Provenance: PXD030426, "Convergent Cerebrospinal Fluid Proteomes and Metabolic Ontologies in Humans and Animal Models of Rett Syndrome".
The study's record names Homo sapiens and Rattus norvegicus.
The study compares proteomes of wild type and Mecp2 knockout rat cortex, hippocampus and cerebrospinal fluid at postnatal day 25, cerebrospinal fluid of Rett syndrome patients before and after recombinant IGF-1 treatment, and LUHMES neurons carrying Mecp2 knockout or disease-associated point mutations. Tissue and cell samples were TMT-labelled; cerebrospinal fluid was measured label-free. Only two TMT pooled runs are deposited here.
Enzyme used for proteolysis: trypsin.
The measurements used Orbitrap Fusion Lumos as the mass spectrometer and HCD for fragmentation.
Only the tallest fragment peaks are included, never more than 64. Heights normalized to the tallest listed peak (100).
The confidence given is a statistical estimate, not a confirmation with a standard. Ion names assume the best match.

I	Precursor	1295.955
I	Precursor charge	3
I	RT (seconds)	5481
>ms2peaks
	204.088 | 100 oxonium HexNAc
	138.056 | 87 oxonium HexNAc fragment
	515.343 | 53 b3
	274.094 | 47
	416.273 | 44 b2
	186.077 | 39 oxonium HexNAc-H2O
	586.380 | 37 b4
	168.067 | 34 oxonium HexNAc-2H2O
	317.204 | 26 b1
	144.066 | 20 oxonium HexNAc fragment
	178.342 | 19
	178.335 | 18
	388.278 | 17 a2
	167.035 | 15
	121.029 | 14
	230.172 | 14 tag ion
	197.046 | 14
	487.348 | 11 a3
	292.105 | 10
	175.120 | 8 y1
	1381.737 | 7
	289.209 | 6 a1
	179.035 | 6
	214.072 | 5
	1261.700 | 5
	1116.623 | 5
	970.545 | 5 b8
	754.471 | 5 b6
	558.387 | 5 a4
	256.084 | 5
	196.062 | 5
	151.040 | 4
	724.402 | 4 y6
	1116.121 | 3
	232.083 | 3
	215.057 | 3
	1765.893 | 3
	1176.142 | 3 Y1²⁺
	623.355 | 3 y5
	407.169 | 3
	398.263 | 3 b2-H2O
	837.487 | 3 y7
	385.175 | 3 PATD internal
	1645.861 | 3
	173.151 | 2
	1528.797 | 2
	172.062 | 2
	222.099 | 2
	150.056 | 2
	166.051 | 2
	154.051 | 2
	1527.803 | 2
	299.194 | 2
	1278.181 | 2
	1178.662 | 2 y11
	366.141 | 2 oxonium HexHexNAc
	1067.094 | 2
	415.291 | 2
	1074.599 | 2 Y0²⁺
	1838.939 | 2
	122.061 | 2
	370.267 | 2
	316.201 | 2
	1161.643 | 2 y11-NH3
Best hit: [TMT6plex]-SVVAPATDGGLNLTSTFLR plus an N-glycan near 1737 Da; its composition is open, taking the precursor as the M+1 isotope peak
Match probability: 90%
Neutral mass: 3884.843 Da